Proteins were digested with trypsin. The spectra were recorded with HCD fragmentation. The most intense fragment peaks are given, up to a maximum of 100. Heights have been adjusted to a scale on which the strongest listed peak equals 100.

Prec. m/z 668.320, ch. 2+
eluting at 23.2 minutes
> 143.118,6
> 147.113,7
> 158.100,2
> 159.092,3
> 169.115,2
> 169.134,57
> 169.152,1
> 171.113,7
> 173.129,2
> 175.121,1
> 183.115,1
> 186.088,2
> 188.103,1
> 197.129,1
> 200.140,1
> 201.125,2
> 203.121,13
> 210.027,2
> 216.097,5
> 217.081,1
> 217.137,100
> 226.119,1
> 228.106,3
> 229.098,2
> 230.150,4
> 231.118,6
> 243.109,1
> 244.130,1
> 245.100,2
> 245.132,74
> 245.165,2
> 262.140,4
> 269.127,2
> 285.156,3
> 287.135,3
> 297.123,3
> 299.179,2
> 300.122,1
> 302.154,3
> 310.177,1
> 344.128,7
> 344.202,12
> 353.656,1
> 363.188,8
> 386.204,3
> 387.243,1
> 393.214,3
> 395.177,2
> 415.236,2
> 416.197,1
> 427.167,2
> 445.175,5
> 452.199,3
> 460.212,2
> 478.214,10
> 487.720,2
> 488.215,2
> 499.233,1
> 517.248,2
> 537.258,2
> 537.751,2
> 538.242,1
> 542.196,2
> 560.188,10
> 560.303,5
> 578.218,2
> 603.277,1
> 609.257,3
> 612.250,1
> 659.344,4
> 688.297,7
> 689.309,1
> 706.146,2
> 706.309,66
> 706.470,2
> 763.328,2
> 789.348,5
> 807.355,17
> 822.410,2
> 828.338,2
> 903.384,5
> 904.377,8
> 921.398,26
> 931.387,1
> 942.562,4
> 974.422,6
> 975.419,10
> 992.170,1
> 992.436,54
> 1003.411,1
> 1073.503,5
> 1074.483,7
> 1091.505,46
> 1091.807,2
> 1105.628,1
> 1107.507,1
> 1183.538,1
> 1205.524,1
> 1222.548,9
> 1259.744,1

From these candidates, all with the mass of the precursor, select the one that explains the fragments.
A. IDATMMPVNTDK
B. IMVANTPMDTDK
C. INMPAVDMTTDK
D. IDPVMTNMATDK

IMVANTPMDTDK, candidate B. b and y ions matched in the spectrum: 6 for A, 15 for B, 5 for C and 6 for D.

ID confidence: 99%
Peaks accounted for: 147.113 is y1, 262.140 is y2, 363.188 is y3, 478.214 is y4, 609.257 is y5, 706.309 is y6, 353.656 is y6^2, 807.355 is y7, 921.398 is y8, 992.436 is y9, 1091.505 is y10, 1222.548 is y11, 245.132 is b2, 344.202 is b3, 415.236 is b4, 244.130 is y2-18, 688.297 is y6-18, 789.348 is y7-18, 395.177 is y7-18^2, 903.384 is y8-18, 904.377 is y8-17, 452.199 is y8-18^2, 974.422 is y9-18, 487.720 is y9-18^2, 1073.503 is y10-18, 1205.524 is y11-17, 217.137 is a2, 387.243 is a4, 143.118 is internal VA-28, 171.113 is internal VA, 186.088 is internal AN, 188.103 is internal NT-28, 203.121 is internal MV-28, 216.097 is internal NT, 217.081 is internal DT, 229.098 is internal PM, 231.118 is internal MV, 269.127 is internal ANT-18, 285.156 is internal VAN, 287.135 is internal ANT, 302.154 is internal MVA, 344.128 is internal PMD, 386.204 is internal VANT, 416.197 is internal MVAN, 445.175 is internal TPMD